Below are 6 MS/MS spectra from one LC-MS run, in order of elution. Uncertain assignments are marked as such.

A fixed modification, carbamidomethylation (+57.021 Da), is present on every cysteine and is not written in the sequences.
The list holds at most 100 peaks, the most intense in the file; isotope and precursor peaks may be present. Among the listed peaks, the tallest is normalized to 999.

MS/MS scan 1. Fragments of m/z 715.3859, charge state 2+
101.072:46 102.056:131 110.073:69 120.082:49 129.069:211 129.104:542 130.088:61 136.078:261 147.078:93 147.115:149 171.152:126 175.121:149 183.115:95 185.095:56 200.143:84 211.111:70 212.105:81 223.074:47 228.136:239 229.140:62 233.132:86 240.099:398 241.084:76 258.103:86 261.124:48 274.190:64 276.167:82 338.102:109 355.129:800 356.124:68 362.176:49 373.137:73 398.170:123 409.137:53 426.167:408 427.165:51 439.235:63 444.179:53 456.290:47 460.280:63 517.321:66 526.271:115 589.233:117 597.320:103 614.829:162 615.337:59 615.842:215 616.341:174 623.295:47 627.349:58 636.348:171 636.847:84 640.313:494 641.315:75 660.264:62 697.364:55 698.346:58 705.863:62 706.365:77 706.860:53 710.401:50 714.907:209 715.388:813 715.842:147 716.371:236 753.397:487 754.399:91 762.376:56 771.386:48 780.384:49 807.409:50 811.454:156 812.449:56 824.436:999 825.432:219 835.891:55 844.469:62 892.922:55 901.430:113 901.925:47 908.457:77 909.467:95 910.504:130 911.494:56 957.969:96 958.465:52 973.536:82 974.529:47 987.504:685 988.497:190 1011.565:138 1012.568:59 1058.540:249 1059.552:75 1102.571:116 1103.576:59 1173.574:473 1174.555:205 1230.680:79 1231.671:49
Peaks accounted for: 136.08 [Y immonium]; 228.14 [a3]; 636.35 [y11^2]; 811.45 [y7]; 175.12 [y1]; 1011.57 [y9]; 102.06 [E immonium]; 910.50 [y8]; 597.32 [y5]; 636.85 [y11^2 13C]; 706.37 [parent-H2O^2]; 110.07 [H immonium]; 274.19 [y2]; 229.14 [a3 13C]; 1012.57 [y9 13C]; 627.35 [y11-H2O^2]; 706.86 [parent-H2O^2 13C]; 710.40 [y6]
Match: GTPYTVTLHGEVR
Chance of being right: 0.90
Chemical formula: C63H100N18O20
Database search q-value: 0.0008
Residues whose order the peaks leave open: G1-T2, P3-Y4, H9-E11

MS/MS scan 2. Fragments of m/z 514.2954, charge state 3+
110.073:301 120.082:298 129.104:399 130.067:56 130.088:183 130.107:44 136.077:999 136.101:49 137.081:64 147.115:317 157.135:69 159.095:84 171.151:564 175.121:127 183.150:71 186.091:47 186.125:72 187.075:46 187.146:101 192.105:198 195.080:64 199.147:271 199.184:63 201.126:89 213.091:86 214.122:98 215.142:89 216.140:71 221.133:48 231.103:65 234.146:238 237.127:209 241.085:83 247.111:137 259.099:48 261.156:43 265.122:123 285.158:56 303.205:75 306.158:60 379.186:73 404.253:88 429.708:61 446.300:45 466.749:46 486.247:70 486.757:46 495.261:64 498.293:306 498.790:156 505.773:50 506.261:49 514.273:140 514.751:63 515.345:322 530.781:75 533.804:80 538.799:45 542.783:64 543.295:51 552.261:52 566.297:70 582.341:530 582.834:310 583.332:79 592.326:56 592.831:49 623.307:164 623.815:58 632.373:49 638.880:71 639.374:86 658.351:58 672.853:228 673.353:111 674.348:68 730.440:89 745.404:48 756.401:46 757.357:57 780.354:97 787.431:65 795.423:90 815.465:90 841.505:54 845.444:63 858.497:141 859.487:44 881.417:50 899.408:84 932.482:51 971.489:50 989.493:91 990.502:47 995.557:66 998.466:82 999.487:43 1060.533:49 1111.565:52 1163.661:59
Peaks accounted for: 136.08 [Y immonium]; 582.34 [y11^2]; 129.10 [y1-H2O]; 147.12 [y1]; 498.29 [y9^2]; 110.07 [H immonium]; 237.13 [a2]; 130.09 [y1-NH3]; 498.79 [y9^2 13C]; 858.50 [y8]; 247.11 [b2-H2O]; 265.12 [b2]; 730.44 [y7]; 404.25 [y4]; 533.80 [y10^2]; 303.21 [y3]; 638.88 [y12^2]; 995.56 [y9]; 137.08 [Y immonium 13C]; 306.16 [internal PAH]; 1163.66 [y11]; 130.11 [y1-H2O 13C]
Match: YTIPAHQNLVTGVK
Chance of being right: 0.99
Chemical formula: C70H113N19O20
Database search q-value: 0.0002
Residues whose order the peaks leave open: Y1-T2, N8-V10, G12-V13

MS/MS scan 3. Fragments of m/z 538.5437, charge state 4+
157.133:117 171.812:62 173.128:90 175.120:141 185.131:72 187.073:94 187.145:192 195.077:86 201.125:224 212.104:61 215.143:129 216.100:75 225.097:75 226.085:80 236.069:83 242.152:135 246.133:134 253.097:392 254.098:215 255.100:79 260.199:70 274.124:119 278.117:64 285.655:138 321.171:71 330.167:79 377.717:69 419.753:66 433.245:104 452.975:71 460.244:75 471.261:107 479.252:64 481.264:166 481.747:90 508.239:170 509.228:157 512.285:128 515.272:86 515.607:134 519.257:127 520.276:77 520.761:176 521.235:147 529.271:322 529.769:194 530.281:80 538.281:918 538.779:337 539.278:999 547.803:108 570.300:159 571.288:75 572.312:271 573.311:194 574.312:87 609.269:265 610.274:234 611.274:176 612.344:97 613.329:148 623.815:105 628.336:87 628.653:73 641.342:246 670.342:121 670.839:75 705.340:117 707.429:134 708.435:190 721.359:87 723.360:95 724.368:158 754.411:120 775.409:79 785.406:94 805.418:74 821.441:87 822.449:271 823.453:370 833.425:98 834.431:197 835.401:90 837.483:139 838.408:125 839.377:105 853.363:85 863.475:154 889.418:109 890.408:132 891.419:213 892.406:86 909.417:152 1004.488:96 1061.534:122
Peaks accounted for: 613.33 [y11^2]; 837.48 [y7]; 242.15 [b3]; 512.29 [y9^2]; 670.34 [y12^2]; 157.13 [a2]; 547.80 [y10^2]; 471.26 [b5]; 612.34 [y5]; 775.41 [y14-H2O^2]; 670.84 [y12^2 13C]; 185.13 [b2]
Match: LAGQTLDINMAGEPKPDRPK
Chance of being right: 0.90
Chemical formula: C92H155N27O30S
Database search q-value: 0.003
Residues whose order the peaks leave open: L1-A2, Q4-T5, L6-I8, G12-E13, P14-K15, P16-K20

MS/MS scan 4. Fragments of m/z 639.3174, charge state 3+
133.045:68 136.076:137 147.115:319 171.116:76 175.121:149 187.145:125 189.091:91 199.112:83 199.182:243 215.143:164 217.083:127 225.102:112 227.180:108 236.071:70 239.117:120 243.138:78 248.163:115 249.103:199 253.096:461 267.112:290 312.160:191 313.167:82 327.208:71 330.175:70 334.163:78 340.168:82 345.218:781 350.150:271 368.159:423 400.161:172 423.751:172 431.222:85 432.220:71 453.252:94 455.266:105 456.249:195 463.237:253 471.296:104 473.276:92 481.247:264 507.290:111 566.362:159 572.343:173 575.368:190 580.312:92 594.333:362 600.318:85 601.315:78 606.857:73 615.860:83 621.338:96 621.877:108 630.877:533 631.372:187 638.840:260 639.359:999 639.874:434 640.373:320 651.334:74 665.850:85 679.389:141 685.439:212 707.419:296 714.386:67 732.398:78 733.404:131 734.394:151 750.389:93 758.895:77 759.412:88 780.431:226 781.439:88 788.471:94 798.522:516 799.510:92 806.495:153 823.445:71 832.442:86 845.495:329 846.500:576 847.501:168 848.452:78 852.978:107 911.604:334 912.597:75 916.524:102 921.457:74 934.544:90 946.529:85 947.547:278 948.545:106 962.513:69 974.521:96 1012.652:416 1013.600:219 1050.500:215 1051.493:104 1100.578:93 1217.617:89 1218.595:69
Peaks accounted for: 253.10 [b2]; 780.43 [y6]; 400.16 [b3]; 175.12 [y1]; 679.39 [y5]; 136.08 [Y immonium]; 225.10 [a2]; 974.52 [y8]; 750.39 [y12-NH3^2]; 580.31 [y4]; 1217.62 [y10]; 781.44 [y6 13C]; 665.85 [y11^2]; 758.90 [y12^2]
Match: DHFWLNEGHTVYLER
Chance of being right: 0.90
Chemical formula: C88H122N24O25
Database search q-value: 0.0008
Residues whose order the peaks leave open: D1-H2, N6-E7, G8-H9, Y12-E14

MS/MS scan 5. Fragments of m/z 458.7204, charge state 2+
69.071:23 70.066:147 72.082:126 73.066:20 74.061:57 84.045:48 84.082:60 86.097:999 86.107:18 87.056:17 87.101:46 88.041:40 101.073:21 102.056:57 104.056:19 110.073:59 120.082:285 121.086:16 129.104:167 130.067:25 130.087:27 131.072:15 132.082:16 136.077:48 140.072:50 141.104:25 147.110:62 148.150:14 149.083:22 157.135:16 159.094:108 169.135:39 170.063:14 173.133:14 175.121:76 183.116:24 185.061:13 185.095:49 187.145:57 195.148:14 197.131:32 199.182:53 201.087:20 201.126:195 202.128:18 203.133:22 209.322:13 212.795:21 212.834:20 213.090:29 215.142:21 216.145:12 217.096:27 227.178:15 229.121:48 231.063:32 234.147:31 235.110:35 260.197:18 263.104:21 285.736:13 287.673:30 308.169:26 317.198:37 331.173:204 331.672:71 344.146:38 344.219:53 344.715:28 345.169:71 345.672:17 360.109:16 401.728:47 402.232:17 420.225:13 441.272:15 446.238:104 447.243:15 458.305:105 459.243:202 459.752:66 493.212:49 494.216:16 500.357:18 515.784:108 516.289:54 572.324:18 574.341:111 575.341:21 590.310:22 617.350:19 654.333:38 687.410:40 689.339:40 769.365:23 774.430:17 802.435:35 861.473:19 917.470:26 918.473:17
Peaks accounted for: 120.08 [F immonium]; 129.10 [y1-H2O]; 159.09 [W immonium]; 147.11 [y1]; 84.08 [K-NH3 immonium]; 88.04 [D immonium]; 654.33 [y5]; 235.11 [a2]; 234.15 [y2]; 130.09 [y1-NH3]; 769.37 [y6]; 263.10 [b2]; 121.09 [F immonium 13C]; 420.23 [y3]
Match: FDFSWSK
Chance of being right: 0.55
Competing matches: something unlisted, probability 0.45

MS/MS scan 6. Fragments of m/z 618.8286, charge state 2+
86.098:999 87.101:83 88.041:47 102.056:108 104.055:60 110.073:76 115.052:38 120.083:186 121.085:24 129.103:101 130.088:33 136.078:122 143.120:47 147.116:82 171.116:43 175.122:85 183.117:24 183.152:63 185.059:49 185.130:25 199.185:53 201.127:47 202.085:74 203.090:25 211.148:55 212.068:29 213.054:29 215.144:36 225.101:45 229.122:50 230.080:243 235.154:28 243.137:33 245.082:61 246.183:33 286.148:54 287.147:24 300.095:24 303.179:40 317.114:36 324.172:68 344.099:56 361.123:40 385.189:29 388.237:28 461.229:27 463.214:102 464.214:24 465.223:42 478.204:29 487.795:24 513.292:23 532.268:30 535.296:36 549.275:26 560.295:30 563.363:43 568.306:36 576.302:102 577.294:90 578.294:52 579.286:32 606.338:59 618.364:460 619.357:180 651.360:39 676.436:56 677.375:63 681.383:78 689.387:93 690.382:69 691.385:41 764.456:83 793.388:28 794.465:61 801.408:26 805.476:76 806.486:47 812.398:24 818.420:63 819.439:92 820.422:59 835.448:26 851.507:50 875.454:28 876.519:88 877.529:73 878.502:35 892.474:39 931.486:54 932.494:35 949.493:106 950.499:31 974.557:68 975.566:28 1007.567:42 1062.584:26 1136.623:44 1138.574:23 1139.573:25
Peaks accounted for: 86.10 [L/I immonium]; 230.08 [b2]; 120.08 [F immonium]; 102.06 [E immonium]; 129.10 [y1-H2O]; 876.52 [y8]; 87.10 [L/I immonium 13C]; 147.12 [y1]; 805.48 [y7]; 202.09 [a2]; 877.53 [y8 13C]; 104.06 [M immonium]; 676.44 [y6]; 344.10 [b3-NH3]; 88.04 [a1]; 806.49 [y7 13C]; 563.36 [y5]; 1007.57 [y9]; 361.12 [b3]; 130.09 [y1-NH3]; 246.18 [y2]; 213.05 [b2-NH3]; 212.07 [b2-H2O]; 203.09 [a2 13C]; 121.09 [F immonium 13C]
Match: DNMAELFAVVK
Chance of being right: 0.85
Competing matches: something unlisted, probability 0.15
Chemical formula: C55H89N13O17S
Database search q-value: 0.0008
Residues whose order the peaks leave open: D1-N2, F7-V9

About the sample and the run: Sample from Homo sapiens. Recorded for this sample: strain: HK-2; material: cells; treatment: sodium oxalate. Protease: trypsin. These are HCD spectra acquired on Q Exactive.